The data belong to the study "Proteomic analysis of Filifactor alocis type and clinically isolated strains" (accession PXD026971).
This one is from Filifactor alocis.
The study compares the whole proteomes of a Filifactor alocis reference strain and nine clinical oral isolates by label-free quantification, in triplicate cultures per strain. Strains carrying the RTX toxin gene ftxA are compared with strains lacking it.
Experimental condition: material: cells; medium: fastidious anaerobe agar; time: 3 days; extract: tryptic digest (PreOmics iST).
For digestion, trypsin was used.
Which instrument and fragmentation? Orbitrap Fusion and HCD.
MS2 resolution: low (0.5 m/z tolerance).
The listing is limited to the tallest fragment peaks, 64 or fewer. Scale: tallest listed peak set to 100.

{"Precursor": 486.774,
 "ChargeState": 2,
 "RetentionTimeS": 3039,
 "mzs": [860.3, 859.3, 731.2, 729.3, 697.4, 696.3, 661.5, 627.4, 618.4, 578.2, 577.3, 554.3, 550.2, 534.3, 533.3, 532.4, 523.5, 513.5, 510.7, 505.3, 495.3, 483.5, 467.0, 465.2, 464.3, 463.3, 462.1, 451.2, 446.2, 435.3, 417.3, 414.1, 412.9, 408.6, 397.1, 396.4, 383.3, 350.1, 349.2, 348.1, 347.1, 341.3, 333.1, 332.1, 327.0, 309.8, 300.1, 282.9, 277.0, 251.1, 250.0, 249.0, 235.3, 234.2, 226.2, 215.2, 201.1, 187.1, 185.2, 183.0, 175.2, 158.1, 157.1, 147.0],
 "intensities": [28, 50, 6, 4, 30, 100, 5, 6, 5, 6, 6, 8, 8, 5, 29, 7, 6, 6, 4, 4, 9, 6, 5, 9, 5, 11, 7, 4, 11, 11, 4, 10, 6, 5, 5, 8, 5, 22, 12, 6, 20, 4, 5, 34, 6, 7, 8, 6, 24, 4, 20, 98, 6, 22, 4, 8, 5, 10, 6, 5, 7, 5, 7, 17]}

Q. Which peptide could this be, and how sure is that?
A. IYYSVISK
Assignment confidence: secure

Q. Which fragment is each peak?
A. y1 (147.0), y2 (234.2), a2 (249.0), b2 (277.0), y3 (347.1), y6++ (349.2), y4 (446.2), y5 (533.3), y5 isotope (534.3), y6 (696.3), y6 isotope (697.4), y7 (859.3), y7 isotope (860.3)

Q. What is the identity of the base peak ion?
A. m/z 696.3 is labelled y6, which refers to the last 6 residues (YSVISK), charge 1+.

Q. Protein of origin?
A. CTP synthase (pyrG, D6GSP4), residues 94 to 101.

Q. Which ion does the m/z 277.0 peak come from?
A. Peak m/z 277.0 -> b2: the first 2 residues (IY), charge 1+.

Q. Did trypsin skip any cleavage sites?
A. Count: 0.